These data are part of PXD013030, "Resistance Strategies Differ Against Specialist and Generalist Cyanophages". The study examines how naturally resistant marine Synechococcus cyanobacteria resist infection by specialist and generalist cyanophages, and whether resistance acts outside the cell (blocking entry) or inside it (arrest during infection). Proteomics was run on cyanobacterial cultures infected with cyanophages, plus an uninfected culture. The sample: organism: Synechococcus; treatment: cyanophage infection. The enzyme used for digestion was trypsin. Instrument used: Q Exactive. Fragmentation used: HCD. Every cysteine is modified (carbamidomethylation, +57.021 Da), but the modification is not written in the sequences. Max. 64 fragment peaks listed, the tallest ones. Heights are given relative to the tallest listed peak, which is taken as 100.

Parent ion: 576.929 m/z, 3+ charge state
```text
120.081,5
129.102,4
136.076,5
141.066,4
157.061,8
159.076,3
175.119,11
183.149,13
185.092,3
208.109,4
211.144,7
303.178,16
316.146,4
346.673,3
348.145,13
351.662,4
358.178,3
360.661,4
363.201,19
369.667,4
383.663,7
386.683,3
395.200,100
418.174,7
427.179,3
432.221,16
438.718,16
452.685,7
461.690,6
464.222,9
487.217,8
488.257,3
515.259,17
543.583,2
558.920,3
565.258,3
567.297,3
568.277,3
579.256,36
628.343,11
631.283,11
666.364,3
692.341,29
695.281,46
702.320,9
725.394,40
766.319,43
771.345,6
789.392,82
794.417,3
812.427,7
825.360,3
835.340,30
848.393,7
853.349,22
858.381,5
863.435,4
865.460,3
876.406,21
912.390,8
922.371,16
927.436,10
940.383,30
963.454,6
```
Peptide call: M[+15.9949]RFEDASSPLM[+15.9949]EQR, high
Chemical formula: C70H113N21O26S2 | Monoisotopic mass: 1727.7607 Da | Explained intensity: 83% | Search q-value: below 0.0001 | Observed mass: 1727.765 Da
Identified fragments: 120.081 Imm-F; 141.066 internal-AS-H2O; 159.076 internal-AS; 175.119 y1; 183.149 internal-PL-CO; 185.092 internal-SP; 211.144 internal-PL; 303.178 y2; 346.673 y5 2+; 348.145 b5 2+; 358.178 internal-PLM[+15.9949]; 363.201 y6-CH4SO 2+; 383.663 b6 2+; 386.683 y6-NH3 2+; 395.200 y6 2+; 418.174 b7-H2O 2+; 427.179 b7 2+; 432.221 y3; 438.718 y7 2+; 461.690 b8-H2O 2+; 515.259 y4-CH4SO; 579.256 y4; 628.343 y5-CH4SO; 631.283 b5-CH4SO; 692.341 y5; 695.281 b5; 702.320 b6-CH4SO; 725.394 y6-CH4SO; 766.319 b6; 789.392 y6; 812.427 y7-CH4SO; 825.360 a7; 835.340 b7-H2O; 853.349 b7; 912.390 a8; 922.371 b8-H2O; 940.383 b8; 963.454 y8